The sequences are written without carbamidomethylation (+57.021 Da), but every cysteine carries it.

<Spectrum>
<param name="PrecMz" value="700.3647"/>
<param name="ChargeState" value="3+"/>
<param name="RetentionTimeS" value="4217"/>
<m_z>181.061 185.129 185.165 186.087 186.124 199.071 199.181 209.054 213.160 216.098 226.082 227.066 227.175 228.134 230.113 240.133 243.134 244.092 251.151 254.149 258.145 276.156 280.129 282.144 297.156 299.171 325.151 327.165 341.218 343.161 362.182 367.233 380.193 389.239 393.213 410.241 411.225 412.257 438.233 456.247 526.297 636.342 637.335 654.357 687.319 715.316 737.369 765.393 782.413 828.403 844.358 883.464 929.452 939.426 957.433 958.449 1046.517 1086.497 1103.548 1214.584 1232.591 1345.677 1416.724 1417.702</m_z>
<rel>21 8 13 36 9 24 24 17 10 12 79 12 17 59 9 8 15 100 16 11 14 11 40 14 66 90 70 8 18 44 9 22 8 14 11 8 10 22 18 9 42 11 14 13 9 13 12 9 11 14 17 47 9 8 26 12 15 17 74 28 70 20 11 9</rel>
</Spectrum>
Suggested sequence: ENVLLNAIEGYTQQHLEK
Conf.: almost certain, 99%
Mods: none; Calculated mass: 2098.0695 Da; Precursor error: +1.3 ppm; Intensity explained: 73%; Backbone bonds with an ion: 14 of 17; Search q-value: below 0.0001; Protein's organism: Leishmania mexicana
Fragment matches:
y2: 276.156
y3: 389.239
y4: 526.297
y5: 654.357
y6: 782.413
y7: 883.464
y8: 1046.517
y9: 1103.548
y10: 1232.591
y11: 1345.677
y12: 1416.724
b2: 244.092
b3: 343.161
b4: 456.247
y2-H2O: 258.145
y5-H2O: 636.342
y5-NH3: 637.335
y6-NH3: 765.393
y10-H2O: 1214.584
b2-H2O: 226.082
b2-NH3: 227.066
b3-H2O: 325.151
b4-H2O: 438.233
a2: 216.098
int AI: 185.129
int VL-CO: 185.165
int NA: 186.087
int LL-CO: 199.181
int VL: 213.160
int LL: 227.175
int LN: 228.134
int TQ: 230.113
int IE: 243.134
int HL: 251.151
int LNA: 299.171
int LLN: 341.218
int HLE-H2O: 362.182
int HLE: 380.193
int LLNA: 412.257

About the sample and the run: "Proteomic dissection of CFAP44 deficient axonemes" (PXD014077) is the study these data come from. The origin of the sample is Leishmania mexicana MHOM/GT/2001/U1103. The sample: strain: MHOM/GT/2001/U1103 Cas9 T7; material: flagellar skeletons (axonemes) of promastigotes; genotype: parental (Cas9 T7); extract: detergent- and salt-insoluble flagellar skeleton fraction. Digested with trypsin. Tandem mass spectra were obtained on Q Exactive by means of HCD fragmentation.